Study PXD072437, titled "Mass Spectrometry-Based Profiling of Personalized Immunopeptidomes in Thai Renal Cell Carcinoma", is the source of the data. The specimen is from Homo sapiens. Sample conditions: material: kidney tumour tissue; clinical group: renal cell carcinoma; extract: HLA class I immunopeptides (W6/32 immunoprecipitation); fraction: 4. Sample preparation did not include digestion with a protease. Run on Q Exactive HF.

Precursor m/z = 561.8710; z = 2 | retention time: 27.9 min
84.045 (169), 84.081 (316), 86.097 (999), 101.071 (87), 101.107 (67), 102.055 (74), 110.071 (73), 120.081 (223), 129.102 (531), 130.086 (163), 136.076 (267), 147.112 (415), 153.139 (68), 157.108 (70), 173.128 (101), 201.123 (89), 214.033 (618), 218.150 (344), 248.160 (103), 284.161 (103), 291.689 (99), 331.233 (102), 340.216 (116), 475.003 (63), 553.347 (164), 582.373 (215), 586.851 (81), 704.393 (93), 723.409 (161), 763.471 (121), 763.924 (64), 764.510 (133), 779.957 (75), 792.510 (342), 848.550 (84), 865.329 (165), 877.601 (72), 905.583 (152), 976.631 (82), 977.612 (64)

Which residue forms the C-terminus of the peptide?
The residue is lysine (K).

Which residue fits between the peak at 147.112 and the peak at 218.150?
Delta = 71.038; match: alanine (A) (residue mass 71.037).

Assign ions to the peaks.
imm K-NH3 at 84.081 | imm L/I at 86.097 | imm K at 101.107 | y1-H2O at 129.102 | y1-NH3 at 130.086 | y1 at 147.112 | y2-NH3 at 201.123 | y2 at 218.150 | b5^2 at 291.689 | y3 at 331.233 | b6^2 at 340.216 | b5 at 582.373 | a7 at 764.510 | b7 at 792.510 | a8 at 877.601 | b8 at 905.583 | b9 at 976.631

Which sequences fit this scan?
  RVNIVPILAK (confident, 99%)

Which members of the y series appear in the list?
y1, y2 and y3.

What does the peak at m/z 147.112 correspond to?
You are looking at y1 at m/z 147.112, which corresponds to the last residue (K), charge 1+.

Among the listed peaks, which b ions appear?
b5, b6, b7, b8 and b9.